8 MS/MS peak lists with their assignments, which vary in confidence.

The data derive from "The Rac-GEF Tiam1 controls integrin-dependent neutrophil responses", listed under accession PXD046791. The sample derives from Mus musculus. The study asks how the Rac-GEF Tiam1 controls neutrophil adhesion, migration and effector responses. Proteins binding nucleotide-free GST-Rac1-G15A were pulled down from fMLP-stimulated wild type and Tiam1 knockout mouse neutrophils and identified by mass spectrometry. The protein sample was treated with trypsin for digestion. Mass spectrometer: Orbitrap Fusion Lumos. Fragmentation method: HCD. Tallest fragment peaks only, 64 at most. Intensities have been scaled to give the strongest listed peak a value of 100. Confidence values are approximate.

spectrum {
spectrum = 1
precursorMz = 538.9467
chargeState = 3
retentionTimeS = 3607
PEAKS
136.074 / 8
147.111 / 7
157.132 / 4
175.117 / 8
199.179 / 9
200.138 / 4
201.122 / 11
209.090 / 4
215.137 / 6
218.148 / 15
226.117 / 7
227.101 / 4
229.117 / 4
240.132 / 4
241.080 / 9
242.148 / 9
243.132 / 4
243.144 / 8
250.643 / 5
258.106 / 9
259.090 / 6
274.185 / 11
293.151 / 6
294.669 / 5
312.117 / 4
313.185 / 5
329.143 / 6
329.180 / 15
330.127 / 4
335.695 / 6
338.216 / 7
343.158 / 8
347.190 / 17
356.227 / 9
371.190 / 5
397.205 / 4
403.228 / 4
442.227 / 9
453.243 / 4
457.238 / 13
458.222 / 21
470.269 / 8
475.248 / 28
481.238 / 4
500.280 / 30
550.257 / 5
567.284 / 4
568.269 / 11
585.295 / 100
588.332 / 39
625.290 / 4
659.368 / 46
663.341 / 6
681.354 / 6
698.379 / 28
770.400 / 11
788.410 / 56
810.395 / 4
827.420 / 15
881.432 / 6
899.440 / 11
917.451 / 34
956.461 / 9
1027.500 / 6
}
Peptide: NKLNDLEEALQQ(deam)AK
Confidence: 98%
Fragment ions: 585.295 -> b5, 788.410 -> y7, 659.368 -> y6, 588.332 -> y5, 917.451 -> y8, 475.248 -> y4, 698.379 -> b6, 458.222 -> y4-NH3, 347.190 -> y3, 827.420 -> b7, 329.180 -> y3-H2O, 218.148 -> y2, 457.238 -> y4-H2O, 899.440 -> y8-H2O, 568.269 -> b5-NH3, 201.122 -> y2-NH3, 770.400 -> y7-H2O, 442.227 -> int. EALQ, 242.148 -> int. LQ, 356.227 -> b3, 258.106 -> int. QQ(deam), 241.080 -> int. EE-H2O, 956.461 -> b8, 343.158 -> int. LND, 470.269 -> b4, 243.144 -> b2, 226.117 -> b2-NH3, 338.216 -> b3-H2O, 147.111 -> y1, 215.137 -> int. LE-CO, 1027.500 -> b9, 681.354 -> b6-NH3, 293.151 -> b5 2+, 329.143 -> int. QQ(deam)A, 259.090 -> int. EE, 371.190 -> int. LQQ(deam), 313.185 -> int. ALQ, 294.669 -> y5 2+, 312.117 -> int. EEA-H2O, 243.132 -> int. LE, 453.243 -> b4-NH3, 330.127 -> int. EEA, 810.395 -> b7-NH3, 200.138 -> y2-H2O, 567.284 -> b5-H2O, 229.117 -> int. DL

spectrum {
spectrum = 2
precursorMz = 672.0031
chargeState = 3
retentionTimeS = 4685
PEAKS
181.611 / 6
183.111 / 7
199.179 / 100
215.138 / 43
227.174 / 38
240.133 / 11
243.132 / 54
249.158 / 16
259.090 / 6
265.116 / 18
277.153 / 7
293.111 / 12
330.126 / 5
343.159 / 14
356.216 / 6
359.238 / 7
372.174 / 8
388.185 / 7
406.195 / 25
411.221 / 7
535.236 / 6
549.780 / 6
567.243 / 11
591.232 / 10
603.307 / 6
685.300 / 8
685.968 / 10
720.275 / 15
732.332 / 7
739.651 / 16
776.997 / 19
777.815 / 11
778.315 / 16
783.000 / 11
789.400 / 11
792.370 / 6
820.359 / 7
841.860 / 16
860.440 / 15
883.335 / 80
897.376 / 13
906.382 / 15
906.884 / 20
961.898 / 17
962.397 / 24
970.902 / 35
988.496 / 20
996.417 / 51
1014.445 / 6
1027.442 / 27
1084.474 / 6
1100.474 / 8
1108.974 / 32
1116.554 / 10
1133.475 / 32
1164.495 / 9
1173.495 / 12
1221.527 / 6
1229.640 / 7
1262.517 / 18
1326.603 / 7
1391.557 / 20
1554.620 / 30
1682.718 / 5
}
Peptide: LNDLEEALQQAK(cm)EDLAR
Confidence: 40%
Fragment ions: 988.496 -> y8, 860.440 -> y7, 343.159 -> b3, 789.400 -> y6, 1116.554 -> y9, 1229.640 -> y10, 359.238 -> y3, 549.780 -> y9-H2O 2+, 603.307 -> y5

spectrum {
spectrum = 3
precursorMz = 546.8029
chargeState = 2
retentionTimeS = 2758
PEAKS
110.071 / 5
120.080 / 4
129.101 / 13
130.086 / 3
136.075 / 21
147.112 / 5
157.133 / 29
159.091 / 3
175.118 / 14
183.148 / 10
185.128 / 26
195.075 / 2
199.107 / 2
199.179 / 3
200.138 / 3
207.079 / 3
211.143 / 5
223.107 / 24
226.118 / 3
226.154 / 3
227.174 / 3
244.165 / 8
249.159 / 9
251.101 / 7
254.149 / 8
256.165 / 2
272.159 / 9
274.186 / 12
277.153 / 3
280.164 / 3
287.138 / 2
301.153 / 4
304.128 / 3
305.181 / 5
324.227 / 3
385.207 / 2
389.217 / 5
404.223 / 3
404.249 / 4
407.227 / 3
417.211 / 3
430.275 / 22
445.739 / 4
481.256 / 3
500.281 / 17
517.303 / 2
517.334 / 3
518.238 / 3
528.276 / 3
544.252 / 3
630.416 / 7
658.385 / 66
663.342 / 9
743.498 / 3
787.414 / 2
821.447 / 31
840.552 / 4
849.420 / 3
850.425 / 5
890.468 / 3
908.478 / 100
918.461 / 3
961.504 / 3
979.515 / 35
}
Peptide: LASYLDK(fo)VR
Confidence: 90%
Fragment ions: 908.478 -> y7, 658.385 -> y5, 979.515 -> y8, 821.447 -> y6, 157.133 -> a2, 185.128 -> b2, 223.107 -> int. SY-CO, 430.275 -> y3, 136.075 -> imm(Y), 175.118 -> y1, 274.186 -> y2, 249.159 -> int. YL-CO, 272.159 -> b3, 254.149 -> b3-H2O, 244.165 -> a3, 251.101 -> int. SY, 445.739 -> y7-H2O 2+, 961.504 -> y8-H2O, 417.211 -> b4-H2O, 890.468 -> y7-H2O, 277.153 -> int. YL, 481.256 -> y8-H2O 2+, 528.276 -> y4-NH3, 256.165 -> int. K(fo)V, 385.207 -> int. LDK(fo)

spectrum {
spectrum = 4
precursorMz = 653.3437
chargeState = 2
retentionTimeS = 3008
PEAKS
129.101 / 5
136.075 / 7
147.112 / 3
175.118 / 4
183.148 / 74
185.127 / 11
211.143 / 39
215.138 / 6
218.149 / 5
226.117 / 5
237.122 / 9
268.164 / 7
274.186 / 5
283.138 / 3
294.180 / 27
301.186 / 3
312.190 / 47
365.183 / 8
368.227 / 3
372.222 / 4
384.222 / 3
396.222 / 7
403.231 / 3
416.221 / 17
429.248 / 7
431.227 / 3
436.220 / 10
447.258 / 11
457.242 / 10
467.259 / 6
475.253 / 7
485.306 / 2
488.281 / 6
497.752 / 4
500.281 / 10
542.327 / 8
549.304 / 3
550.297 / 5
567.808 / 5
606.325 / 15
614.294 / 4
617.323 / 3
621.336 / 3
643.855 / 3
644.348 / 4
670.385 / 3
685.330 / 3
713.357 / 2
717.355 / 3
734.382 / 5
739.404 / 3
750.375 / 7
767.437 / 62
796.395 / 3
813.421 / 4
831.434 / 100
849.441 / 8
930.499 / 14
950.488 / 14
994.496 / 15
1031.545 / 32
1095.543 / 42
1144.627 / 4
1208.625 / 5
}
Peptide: PITYPQGLAM(ox)AK
Confidence: 99%
Fragment ions: 831.434 -> y8, 183.148 -> a2, 767.437 -> y8-CH4SO, 312.190 -> b3, 1095.543 -> y10, 211.143 -> b2, 1031.545 -> y10-CH4SO, 294.180 -> b3-H2O, 416.221 -> y8 2+, 994.496 -> y9, 606.325 -> y6, 930.499 -> y9-CH4SO, 447.258 -> a4, 185.127 -> int. LA, 457.242 -> b4-H2O, 436.220 -> y4, 542.327 -> y6-CH4SO, 365.183 -> y3, 136.075 -> imm(Y), 396.222 -> int. PQGL, 475.253 -> b4, 215.138 -> int. IT, 467.259 -> int. PQGLA, 129.101 -> y1-H2O, 226.117 -> int. PQ, 1208.625 -> y11, 734.382 -> y7, 218.149 -> y2, 372.222 -> y4-CH4SO, 497.752 -> y9 2+, 614.294 -> int. PQGLAM(ox), 1144.627 -> y11-CH4SO, 549.304 -> y5, 147.112 -> y1, 717.355 -> y7-NH3, 384.222 -> y8-CH4SO 2+, 301.186 -> y3-CH4SO, 670.385 -> y7-CH4SO, 283.138 -> int. PQG, 485.306 -> y5-CH4SO

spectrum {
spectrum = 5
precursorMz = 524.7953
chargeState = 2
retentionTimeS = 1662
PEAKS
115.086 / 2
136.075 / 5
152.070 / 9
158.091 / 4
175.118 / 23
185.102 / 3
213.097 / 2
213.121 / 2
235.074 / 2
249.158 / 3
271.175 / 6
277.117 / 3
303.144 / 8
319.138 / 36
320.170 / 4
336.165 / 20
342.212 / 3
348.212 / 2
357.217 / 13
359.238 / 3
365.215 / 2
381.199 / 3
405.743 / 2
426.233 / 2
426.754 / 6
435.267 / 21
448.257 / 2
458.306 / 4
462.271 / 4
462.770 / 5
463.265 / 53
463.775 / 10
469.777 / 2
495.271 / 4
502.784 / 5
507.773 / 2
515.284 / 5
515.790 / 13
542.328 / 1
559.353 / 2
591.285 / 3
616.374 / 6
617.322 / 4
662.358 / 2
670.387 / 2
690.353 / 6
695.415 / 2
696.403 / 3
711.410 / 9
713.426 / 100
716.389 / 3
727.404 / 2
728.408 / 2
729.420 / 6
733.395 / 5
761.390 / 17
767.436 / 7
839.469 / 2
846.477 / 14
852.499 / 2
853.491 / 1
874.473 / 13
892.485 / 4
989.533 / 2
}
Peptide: no confident match

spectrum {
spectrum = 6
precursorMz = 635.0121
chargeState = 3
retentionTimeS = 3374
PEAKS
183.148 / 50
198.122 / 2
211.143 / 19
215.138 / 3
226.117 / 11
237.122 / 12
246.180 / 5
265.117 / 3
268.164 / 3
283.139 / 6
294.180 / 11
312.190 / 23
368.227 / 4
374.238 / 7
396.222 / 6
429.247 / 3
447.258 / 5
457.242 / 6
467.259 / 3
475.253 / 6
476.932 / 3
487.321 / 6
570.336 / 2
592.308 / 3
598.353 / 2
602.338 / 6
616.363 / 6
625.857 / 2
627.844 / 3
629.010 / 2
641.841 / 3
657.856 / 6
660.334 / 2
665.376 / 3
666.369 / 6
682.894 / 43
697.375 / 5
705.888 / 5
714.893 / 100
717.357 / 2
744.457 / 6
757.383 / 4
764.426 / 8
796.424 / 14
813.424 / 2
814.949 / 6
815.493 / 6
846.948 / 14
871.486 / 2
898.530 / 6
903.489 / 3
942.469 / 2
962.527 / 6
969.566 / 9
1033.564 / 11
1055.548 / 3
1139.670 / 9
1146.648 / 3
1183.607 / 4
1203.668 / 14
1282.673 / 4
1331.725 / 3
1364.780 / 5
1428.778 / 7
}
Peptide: PITYPQGLAM(ox)AKEIGAVK
Confidence: 99%
Fragment ions: 714.893 -> y14 2+, 183.148 -> a2, 682.894 -> y14-CH4SO 2+, 312.190 -> b3, 211.143 -> b2, 796.424 -> y15 2+, 1203.668 -> y12, 846.948 -> y16 2+, 237.122 -> int. TY-CO, 1033.564 -> y10, 294.180 -> b3-H2O, 226.117 -> int. PQ, 1139.670 -> y12-CH4SO, 969.566 -> y10-CH4SO, 764.426 -> y15-CH4SO 2+, 1428.778 -> y14, 374.238 -> y4, 602.338 -> y12 2+, 962.527 -> y9, 396.222 -> int. PQGL, 898.530 -> y9-CH4SO, 814.949 -> y16-CH4SO 2+, 616.363 -> y6, 457.242 -> b4-H2O, 487.321 -> y5, 475.253 -> b4, 815.493 -> y8, 744.457 -> y7, 657.856 -> y13-NH3 2+, 666.369 -> y13 2+, 283.139 -> int. PQG, 246.180 -> y2, 447.258 -> a4, 1364.780 -> y14-CH4SO, 705.888 -> y14-H2O 2+, 757.383 -> b7, 215.138 -> int. IT, 903.489 -> y17 2+, 467.259 -> int. PQGLA, 1146.648 -> y11, 265.117 -> int. TY, 1331.725 -> y13, 598.353 -> y6-H2O, 570.336 -> y12-CH4SO 2+, 198.122 -> int. PQ-CO, 629.010 -> prec-H2O 3+, 871.486 -> y17-CH4SO 2+

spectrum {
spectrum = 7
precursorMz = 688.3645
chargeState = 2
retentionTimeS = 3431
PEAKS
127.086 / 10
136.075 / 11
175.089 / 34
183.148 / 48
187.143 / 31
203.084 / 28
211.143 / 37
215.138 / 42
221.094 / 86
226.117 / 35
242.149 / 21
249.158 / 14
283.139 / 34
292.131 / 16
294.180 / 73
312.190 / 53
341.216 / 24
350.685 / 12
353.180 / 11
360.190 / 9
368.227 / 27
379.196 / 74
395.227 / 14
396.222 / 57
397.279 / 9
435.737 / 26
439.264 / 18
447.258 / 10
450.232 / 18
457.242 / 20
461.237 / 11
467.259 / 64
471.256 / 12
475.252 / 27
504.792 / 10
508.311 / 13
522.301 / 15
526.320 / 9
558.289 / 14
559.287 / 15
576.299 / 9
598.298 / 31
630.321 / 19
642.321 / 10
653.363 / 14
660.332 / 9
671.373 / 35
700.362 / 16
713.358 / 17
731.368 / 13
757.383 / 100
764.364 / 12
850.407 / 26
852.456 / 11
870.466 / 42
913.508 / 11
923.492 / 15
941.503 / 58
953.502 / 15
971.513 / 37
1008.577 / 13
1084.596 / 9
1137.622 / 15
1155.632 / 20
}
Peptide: LTPITYPQGLAMA
Confidence: 99%
Fragment ions: 221.094 -> y2, 294.180 -> b3-H2O, 467.259 -> int. PQGLA, 396.222 -> int. PQGL, 312.190 -> b3, 215.138 -> b2, 971.513 -> b9, 671.373 -> b6-H2O, 283.139 -> int. PQG, 598.298 -> int. PQGLAM, 187.143 -> a2, 203.084 -> y2-H2O, 475.252 -> int. PITY, 850.407 -> y8, 242.149 -> int. GLA, 1155.632 -> b11, 700.362 -> int. PITYPQ, 292.131 -> y3, 1137.622 -> b11-H2O, 953.502 -> b9-H2O, 508.311 -> b5-H2O, 136.075 -> imm(Y), 1084.596 -> b10, 526.320 -> b5

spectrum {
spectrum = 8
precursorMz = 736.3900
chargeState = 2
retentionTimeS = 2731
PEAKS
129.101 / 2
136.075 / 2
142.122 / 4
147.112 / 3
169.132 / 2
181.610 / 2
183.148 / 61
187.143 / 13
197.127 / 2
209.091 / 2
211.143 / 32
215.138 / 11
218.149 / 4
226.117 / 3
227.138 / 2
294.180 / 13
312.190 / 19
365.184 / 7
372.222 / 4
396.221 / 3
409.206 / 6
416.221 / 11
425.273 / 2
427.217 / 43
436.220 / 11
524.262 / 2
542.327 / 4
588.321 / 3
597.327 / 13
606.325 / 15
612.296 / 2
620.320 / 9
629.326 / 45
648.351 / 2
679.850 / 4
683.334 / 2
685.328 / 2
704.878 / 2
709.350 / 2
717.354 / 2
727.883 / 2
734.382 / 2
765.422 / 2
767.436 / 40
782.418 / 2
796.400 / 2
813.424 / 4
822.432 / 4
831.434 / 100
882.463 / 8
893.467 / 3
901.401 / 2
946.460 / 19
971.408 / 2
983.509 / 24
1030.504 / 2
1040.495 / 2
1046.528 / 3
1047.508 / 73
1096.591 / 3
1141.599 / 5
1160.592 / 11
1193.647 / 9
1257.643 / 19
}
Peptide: LTPITDPQGLAM(ox)AK
Confidence: 75%
Fragment ions: 831.434 -> y8, 1047.508 -> y10, 183.148 -> int. PI-CO, 629.326 -> y12 2+, 427.217 -> int. PITD, 767.436 -> y8-CH4SO, 211.143 -> int. PI, 983.509 -> y10-CH4SO, 312.190 -> b3, 946.460 -> y9, 1257.643 -> y12, 606.325 -> y6, 294.180 -> b3-H2O, 187.143 -> a2, 597.327 -> y12-CH4SO 2+, 1160.592 -> y11, 215.138 -> b2, 436.220 -> y4, 416.221 -> y8 2+, 620.320 -> y12-H2O 2+, 1193.647 -> y12-CH4SO, 882.463 -> y9-CH4SO, 365.184 -> y3, 218.149 -> y2, 542.327 -> y6-CH4SO, 679.850 -> y13 2+, 372.222 -> y4-CH4SO, 1096.591 -> y11-CH4SO, 396.221 -> int. PQGL, 226.117 -> int. PQ, 147.112 -> y1, 197.127 -> b2-H2O, 425.273 -> b4, 727.883 -> prec-NH3 2+, 717.354 -> y7-NH3, 734.382 -> y7, 129.101 -> y1-H2O, 524.262 -> y10 2+